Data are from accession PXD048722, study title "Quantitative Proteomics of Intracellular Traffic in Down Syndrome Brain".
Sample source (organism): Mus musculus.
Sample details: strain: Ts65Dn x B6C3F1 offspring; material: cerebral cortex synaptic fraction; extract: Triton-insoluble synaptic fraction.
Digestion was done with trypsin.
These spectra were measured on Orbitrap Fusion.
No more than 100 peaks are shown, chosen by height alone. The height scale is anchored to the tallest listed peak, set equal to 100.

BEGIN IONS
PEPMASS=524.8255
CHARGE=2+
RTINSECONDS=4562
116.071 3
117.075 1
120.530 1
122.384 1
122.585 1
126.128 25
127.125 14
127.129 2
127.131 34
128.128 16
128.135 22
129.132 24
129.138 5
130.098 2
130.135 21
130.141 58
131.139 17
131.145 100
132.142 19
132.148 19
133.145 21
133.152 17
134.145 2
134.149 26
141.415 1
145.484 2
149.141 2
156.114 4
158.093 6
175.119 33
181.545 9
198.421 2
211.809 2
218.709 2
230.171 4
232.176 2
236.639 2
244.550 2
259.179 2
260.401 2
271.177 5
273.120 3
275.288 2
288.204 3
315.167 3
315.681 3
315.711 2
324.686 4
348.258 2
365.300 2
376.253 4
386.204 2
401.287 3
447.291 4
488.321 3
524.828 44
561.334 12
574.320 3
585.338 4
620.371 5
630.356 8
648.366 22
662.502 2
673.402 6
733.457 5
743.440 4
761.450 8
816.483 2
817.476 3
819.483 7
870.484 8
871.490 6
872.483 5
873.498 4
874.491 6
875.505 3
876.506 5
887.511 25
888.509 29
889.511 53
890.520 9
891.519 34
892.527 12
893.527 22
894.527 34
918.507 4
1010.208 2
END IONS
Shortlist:
1) [+304.2071]-AANSLLR (99%)
Molecular formula: C39[13C]7H82N12[15N]2O13
Precursor mass error: +0.3 ppm
Matched intensity: 65%
Bond coverage: 6 of 6
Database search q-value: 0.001
Source protein: Guanine nucleotide-binding protein-like 1 (Gnl1, P36916)
Position in protein: 501-507
Organism: Mus musculus
Fragment assignments: 175.119 [y1] | 288.204 [y2] | 401.287 [y3] | 488.321 [y4] | 673.402 [y6] | 376.253 [b1] | 447.291 [b2] | 561.334 [b3] | 648.366 [b4] | 761.450 [b5] | 158.093 [y1-NH3] | 271.177 [y2-NH3] | 585.338 [y5-NH3] | 630.356 [b4-H2O] | 743.440 [b5-H2O] | 348.258 [a1] | 620.371 [a4] | 733.457 [a5] | 524.828 [prec^2+] | 273.120 [int. ANS] | 315.167 [int. NSL] | 386.204 [int. ANSL] | 126.128 [reporter] | 127.125 [reporter] | 127.129 [reporter] | 127.131 [reporter] | 128.128 [reporter] | 128.135 [reporter] | 129.132 [reporter] | 129.138 [reporter] | 130.135 [reporter] | 130.141 [reporter] | 131.139 [reporter] | 131.145 [reporter] | 132.142 [reporter] | 132.148 [reporter] | 133.145 [reporter] | 133.152 [reporter] | 134.145 [reporter] | 134.149 [reporter]